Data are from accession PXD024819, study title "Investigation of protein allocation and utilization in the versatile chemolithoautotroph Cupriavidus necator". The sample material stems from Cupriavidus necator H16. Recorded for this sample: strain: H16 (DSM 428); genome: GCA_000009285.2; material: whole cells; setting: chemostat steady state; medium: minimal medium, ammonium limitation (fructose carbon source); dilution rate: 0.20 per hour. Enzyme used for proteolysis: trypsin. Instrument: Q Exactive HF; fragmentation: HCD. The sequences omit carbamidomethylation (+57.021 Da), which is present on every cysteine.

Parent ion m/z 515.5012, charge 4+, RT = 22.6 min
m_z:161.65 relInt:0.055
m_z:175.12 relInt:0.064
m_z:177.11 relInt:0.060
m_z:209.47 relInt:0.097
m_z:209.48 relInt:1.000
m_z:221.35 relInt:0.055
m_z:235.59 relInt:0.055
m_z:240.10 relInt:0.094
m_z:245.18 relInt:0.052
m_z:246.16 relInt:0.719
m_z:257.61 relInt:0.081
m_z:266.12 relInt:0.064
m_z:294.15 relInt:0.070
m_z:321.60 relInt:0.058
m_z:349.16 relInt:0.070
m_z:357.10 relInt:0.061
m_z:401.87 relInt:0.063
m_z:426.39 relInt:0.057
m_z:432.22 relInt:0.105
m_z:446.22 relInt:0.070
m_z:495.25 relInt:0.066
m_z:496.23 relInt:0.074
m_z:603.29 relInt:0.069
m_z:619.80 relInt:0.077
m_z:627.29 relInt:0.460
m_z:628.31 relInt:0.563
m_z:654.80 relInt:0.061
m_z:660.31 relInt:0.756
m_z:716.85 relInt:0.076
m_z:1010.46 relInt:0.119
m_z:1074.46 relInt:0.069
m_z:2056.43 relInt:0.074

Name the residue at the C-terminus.
Arginine, symbol R.

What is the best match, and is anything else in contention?
HQTM(+15.99)LINENRLNM(+15.99)ADAR, probability 99%

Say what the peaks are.
175.12 -> y1, 246.16 -> y2, 257.61 -> b4^2, 266.12 -> b2, 349.16 -> b3-18, 432.22 -> y4, 603.29 -> y10^2, 627.29 -> b5, 628.31 -> y11-64^2, 660.31 -> y11^2, 716.85 -> y12^2

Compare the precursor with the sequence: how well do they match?
theoretical_mz=515.5006; error=+1.1 ppm.

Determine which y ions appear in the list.
y1, y2, y4, y10, y11 and y12.